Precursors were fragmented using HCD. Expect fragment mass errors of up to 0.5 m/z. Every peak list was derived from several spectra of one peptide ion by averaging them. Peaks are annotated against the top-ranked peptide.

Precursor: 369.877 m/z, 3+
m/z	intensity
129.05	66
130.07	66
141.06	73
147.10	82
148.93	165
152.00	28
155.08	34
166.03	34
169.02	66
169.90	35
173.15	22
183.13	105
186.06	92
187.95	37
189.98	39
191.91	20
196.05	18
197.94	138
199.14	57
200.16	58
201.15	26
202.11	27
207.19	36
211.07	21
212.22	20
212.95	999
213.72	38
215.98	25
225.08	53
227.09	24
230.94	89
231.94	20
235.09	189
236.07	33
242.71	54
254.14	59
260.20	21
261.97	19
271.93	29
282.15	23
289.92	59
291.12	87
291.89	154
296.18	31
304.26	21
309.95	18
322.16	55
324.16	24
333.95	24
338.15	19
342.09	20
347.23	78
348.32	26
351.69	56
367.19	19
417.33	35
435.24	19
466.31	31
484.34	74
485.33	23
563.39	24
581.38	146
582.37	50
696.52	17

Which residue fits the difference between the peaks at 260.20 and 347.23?
The residue matching the gap of 87.03 is serine (S), residue mass 87.03.

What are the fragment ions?
* 147.10 = y1
* 260.20 = y2
* 347.23 = y3
* 484.34 = y4
* 581.38 = y5
* 291.12 = y5²⁺
* 186.06 = b2
* 466.31 = y4-H2O
* 169.02 = b2-NH3
* 485.33 = y4+i
* 582.37 = y5+i

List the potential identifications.
ANLLDPHSIK (0.99)

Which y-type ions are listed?
y1, y2, y3, y4 and y5.

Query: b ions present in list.
b2.